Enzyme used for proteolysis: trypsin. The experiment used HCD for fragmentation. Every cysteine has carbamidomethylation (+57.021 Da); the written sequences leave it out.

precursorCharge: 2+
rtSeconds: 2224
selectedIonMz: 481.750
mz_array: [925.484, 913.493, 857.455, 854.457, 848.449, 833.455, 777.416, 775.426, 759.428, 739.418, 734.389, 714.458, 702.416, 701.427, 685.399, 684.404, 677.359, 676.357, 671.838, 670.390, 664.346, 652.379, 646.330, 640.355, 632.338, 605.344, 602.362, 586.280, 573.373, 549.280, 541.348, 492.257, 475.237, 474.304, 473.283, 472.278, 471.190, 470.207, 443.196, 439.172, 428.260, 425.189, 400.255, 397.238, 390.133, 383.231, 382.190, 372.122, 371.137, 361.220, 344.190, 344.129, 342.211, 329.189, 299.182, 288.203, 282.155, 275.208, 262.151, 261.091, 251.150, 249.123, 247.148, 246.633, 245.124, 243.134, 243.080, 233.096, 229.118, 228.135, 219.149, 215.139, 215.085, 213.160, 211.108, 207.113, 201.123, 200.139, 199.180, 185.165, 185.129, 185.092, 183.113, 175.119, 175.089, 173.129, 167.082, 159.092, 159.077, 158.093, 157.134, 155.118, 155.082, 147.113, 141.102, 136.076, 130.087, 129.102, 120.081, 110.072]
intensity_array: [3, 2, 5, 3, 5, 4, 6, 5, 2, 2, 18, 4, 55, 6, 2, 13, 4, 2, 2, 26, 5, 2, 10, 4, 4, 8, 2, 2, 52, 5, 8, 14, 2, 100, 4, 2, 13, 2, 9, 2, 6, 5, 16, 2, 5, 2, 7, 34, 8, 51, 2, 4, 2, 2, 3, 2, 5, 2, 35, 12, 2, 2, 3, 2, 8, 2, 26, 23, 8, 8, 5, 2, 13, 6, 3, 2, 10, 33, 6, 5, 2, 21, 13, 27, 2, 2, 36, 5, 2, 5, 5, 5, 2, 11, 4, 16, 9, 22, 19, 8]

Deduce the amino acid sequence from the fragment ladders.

Neutral mass 961.485 Da (precursor m/z 481.750, 2+).

y ladder, starting at 19.018 for water plus a proton, read from the C-terminus:
y1 175.119: +156.101 = R
y2 262.151: +87.032 = S
y3 361.220: +99.069 = V
y4 474.304: +113.084 = L/I
y5 573.373: +99.069 = V
y6 702.416: +129.043 = tentatively E
y7 833.455: +131.039 = M
Whole peptide (MH+) minus the last y ion: 129.04 = E

The b series goes from the N-terminus, and its starting value is a proton (1.007):
b2 261.091: +260.084 = tentatively E + M, order unknown
b3 390.133: +129.042 = tentatively E

That gives EM(129.042 Da)VLVSR; these steps do not settle the rest. Mass does not tell L from I, so L stands for either.

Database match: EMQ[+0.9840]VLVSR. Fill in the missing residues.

Q[+0.9840] accounts for the 129.042 gap (calc. 129.043).
Its calculated mass is 961.490 Da, and the precursor gives 961.485.

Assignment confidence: 90%
Annotated peaks: 474.304 (y4), 702.416 (y6), 573.373 (y5), 361.220 (y3), 262.151 (y2), 372.122 (b3-18), 175.119 (y1), 243.080 (b2-18), 233.096 (a2), 471.190 (b4-18), 684.404 (y6-18), 261.091 (b2), 201.123 (int. Q[+0.9840]V-28), 245.124 (y2-17), 229.118 (int. Q[+0.9840]V), 213.160 (int. VL), 390.133 (b3), 185.165 (int. VL-28), 158.093 (y1-17), 833.455 (y7), 344.190 (y3-17)